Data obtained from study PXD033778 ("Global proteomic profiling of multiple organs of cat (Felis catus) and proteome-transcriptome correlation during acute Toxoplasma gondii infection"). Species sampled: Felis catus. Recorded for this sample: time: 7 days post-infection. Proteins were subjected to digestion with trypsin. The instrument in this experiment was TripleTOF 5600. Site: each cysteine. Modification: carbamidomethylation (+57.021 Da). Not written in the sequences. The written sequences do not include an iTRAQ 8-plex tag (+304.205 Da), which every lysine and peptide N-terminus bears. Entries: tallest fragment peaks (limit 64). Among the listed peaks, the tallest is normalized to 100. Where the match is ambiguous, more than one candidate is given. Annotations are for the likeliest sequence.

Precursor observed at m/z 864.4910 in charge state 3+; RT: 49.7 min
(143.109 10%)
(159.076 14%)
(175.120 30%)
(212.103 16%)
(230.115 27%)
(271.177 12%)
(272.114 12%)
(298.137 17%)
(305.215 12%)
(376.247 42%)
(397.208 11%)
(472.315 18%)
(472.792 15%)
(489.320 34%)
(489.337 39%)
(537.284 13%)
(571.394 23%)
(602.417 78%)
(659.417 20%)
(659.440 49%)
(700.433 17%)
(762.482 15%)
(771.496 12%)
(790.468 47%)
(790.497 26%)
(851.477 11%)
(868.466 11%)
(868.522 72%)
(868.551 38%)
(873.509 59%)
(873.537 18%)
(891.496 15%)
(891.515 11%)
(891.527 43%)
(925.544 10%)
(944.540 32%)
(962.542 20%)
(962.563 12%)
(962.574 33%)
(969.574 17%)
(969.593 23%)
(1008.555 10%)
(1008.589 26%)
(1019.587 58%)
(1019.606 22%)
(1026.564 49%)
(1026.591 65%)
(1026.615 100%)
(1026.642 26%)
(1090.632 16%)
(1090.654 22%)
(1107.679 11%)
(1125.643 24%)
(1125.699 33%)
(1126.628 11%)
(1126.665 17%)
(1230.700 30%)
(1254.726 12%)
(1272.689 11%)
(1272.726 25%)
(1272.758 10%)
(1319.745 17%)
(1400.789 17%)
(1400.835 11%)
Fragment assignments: 175.120: y1 | 571.394: y5 | 700.433: y6 | 868.522: y8 | 969.574: y9 | 1026.591: y10 | 1125.643: y11 | 1272.726: y12 | 1400.789: y14 | 376.247: b1 | 489.337: b2 | 602.417: b3 | 659.440: b4 | 790.468: b5 | 891.527: b6 | 962.563: b7 | 1019.587: b8 | 1090.632: b9 | 1319.745: b12 | 271.177: y2-NH3 | 1008.589: y10-H2O | 1254.726: y12-H2O | 873.509: b6-H2O | 944.540: b7-H2O | 1230.700: b11-H2O | 762.482: a5 | 159.076: int(TG) | 212.103: int(TAG-H2O) | 230.115: int(TAG) | 298.137: int(PAE) | 397.208: int(PAEV) | 305.215: whole tag
Putative peptide: ALIGMTAGATGAFVGTPAEVALIR (confidence 99%)
PTMs: only the fixed ones
Formula: C109[13C]7H195N30[15N]O33S
Error: +2.0 ppm
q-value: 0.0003
Species: Felis catus
Measured neutral mass: 2590.451 Da
Residues whose order the peaks leave open: G11-A12, P17-A18, V20-I23